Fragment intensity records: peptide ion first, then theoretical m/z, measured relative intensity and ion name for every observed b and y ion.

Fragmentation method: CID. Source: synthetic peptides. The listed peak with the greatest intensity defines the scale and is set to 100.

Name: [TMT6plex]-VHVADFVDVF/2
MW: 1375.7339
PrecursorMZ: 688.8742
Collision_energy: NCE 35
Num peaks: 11
376.219 3 b(5)²⁺
449.753 6 b(6)²⁺
499.287 6 b(7)²⁺
556.801 100 b(8)²⁺
565.366 1 b(3)
606.335 32 b(9)²⁺
636.403 2 b(4)
751.430 2 b(5)
898.498 2 b(6)
997.567 3 b(7)
1112.594 2 b(8)

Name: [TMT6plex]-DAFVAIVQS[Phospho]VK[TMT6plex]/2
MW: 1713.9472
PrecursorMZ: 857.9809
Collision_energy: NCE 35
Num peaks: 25
345.197 33 b(1)
376.276 100 y(1)
416.234 25 b(2)
475.344 93 y(2)
491.780 2 y(6)²⁺
527.299 5 y(7)²⁺
563.303 78 b(3)
576.833 3 y(8)²⁺
642.343 20 y(3)
650.367 1 y(9)²⁺
662.371 89 b(4)
685.886 15 y(10)²⁺
733.408 100 b(5)
770.401 24 y(4)
846.492 68 b(6)
869.469 18 y(5)
945.561 90 b(7)
982.554 21 y(6)
1053.591 37 y(7)
1073.619 58 b(8)
1152.659 15 y(8)
1240.618 3 b(9)
1299.728 8 y(9)
1339.686 10 b(10)
1370.765 23 y(10)

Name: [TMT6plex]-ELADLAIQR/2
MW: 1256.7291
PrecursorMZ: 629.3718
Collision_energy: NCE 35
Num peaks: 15
303.178 1 y(2)
359.213 12 b(1)
416.262 2 y(3)
472.297 8 b(2)
487.299 3 y(4)
543.334 7 b(3)
600.383 100 y(5)
658.361 94 b(4)
715.410 5 y(6)
771.445 10 b(5)
786.447 10 y(7)
842.482 28 b(6)
899.531 16 y(8)
955.566 16 b(7)
1083.625 8 b(8)

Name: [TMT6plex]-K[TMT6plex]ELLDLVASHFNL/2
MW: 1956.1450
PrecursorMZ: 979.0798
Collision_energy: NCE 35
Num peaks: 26
530.272 8 y(4)
585.879 10 b(6)²⁺
587.428 5 b(1)
617.304 5 y(5)
621.348 1 y(11)²⁺
635.413 15 b(7)²⁺
670.931 23 b(8)²⁺
688.341 11 y(6)
714.447 23 b(9)²⁺
716.471 5 b(2)
782.977 29 b(10)²⁺
787.410 4 y(7)
829.555 5 b(3)
856.511 30 b(11)²⁺
900.494 22 y(8)
913.532 100 b(12)²⁺
942.639 8 b(4)
1015.521 3 y(9)
1057.666 41 b(5)
1128.605 1 y(10)
1170.750 15 b(6)
1241.689 4 y(11)
1269.818 29 b(7)
1340.855 23 b(8)
1370.731 1 y(12)
1427.887 15 b(9)

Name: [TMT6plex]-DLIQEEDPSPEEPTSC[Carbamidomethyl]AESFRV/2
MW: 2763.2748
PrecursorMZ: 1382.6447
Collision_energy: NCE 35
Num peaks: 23
458.281 3 b(2)
508.288 1 y(4)
571.365 6 b(3)
699.424 5 b(4)
828.466 6 b(5)
868.398 2 y(7)
955.430 2 y(8)
957.509 10 b(6)
1056.478 3 y(9)
1072.536 100 b(7)
1153.531 21 y(10)
1210.550 1 y(21)²⁺
1256.621 6 b(9)
1282.573 9 y(11)
1324.105 3 b(21)²⁺
1353.674 2 b(10)
1482.716 4 b(11)
1508.669 8 y(13)
1595.701 2 y(14)
1611.759 9 b(12)
1692.753 86 y(15)
1807.780 5 y(16)
1936.823 1 y(17)

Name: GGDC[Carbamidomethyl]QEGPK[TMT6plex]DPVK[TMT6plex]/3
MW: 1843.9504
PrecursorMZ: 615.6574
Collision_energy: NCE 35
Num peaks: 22
230.077 4 b(3)
286.702 10 y(3)²⁺
376.276 21 y(1)
390.108 3 b(4)
475.344 6 y(2)
518.166 6 b(5)
522.845 6 y(5)²⁺
571.371 51 y(6)²⁺
572.397 100 y(3)
579.774 50 b(9)²⁺
599.882 97 y(7)²⁺
637.288 79 b(10)²⁺
647.209 14 b(6)
664.403 14 y(8)²⁺
685.814 3 b(11)²⁺
687.424 19 y(4)
704.230 7 b(7)
728.432 10 y(9)²⁺
735.348 17 b(12)²⁺
801.283 2 b(8)
808.448 5 y(10)²⁺
1273.568 2 b(10)

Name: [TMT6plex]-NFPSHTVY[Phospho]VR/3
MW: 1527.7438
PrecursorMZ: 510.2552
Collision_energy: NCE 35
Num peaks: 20
175.119 5 y(1)
274.187 3 y(2)
344.213 6 b(1)
359.170 2 y(5)²⁺
406.716 47 b(5)²⁺
427.700 33 y(6)²⁺
457.240 65 b(6)²⁺
491.282 45 b(2)
517.217 19 y(3)
519.742 2 y(8)²⁺
588.334 4 b(3)
593.276 2 y(9)²⁺
616.285 62 y(4)
628.289 16 b(8)²⁺
675.366 64 b(4)
677.823 17 b(9)²⁺
717.333 100 y(5)
812.425 4 b(5)
854.392 4 y(6)
941.424 2 y(7)

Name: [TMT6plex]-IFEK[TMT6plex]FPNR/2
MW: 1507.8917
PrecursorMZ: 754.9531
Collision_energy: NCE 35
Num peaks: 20
289.162 1 y(2)
343.254 38 b(1)
386.215 19 y(3)
445.774 31 y(5)²⁺
488.815 7 b(4)²⁺
490.323 19 b(2)
510.295 4 y(6)²⁺
533.283 24 y(4)
562.349 27 b(5)²⁺
583.830 23 y(7)²⁺
610.876 4 b(6)²⁺
619.365 72 b(3)
667.897 72 b(7)²⁺
890.541 76 y(5)
976.623 27 b(4)
1019.584 22 y(6)
1123.692 37 b(5)
1166.652 100 y(7)
1220.744 2 b(6)
1334.787 44 b(7)